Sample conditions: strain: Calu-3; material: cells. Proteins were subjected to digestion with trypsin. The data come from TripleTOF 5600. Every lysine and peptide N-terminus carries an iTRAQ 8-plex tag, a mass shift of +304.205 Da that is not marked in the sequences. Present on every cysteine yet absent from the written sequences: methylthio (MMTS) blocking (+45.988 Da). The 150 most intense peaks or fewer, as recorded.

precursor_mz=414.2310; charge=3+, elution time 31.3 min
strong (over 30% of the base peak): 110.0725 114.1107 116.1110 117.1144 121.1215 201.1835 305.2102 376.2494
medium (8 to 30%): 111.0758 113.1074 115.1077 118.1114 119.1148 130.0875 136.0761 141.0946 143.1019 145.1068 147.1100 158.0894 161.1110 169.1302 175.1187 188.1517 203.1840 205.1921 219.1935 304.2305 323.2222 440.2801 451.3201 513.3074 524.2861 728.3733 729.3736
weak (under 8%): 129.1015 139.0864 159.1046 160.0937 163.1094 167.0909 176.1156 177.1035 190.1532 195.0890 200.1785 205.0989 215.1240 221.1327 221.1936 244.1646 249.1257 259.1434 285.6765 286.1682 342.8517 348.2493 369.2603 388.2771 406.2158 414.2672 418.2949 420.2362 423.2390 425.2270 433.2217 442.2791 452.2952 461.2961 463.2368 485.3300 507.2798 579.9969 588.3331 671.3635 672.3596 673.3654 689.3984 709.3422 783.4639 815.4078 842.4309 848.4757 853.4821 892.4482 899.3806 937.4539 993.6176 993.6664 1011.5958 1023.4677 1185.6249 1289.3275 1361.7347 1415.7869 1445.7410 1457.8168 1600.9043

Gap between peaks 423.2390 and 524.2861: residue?
The gap comes to 101.0471. The residue that fits is threonine (T), residue mass 101.0477.

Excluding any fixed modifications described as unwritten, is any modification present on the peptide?
No reportable modification.

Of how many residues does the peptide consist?
The peptide is 8 residues long.

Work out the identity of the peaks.
175.1187 is y(1) +R, 423.2390 is y(3) +FT, 524.2861 is y(4) +T, 671.3635 is y(5) +F, 728.3733 is y(6) +G, 433.2217 is y(7)^2 +H, 376.2494 is b(1) +A, 513.3074 is b(2) +H, 158.0894 is y(1)-17, 259.1434 is y(2)-17, 406.2158 is y(3)-17, 348.2493 is a(1), 110.0725 is immonium H, 113.1074 is tag reporter, 114.1107 is tag reporter, 115.1077 is tag reporter, 116.1110 is tag reporter, 117.1144 is tag reporter, 118.1114 is tag reporter, 119.1148 is tag reporter, 121.1215 is tag reporter, 111.0758 is immonium H M+1

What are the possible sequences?
  AHGFTFTR 99%

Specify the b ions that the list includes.
b1 and b2.

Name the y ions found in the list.
y1, y3, y4, y5, y6 and y7.

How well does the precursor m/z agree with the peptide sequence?
Referenced to the computed m/z of 414.2295, the error is +3.6 ppm.

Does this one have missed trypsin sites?
It has none.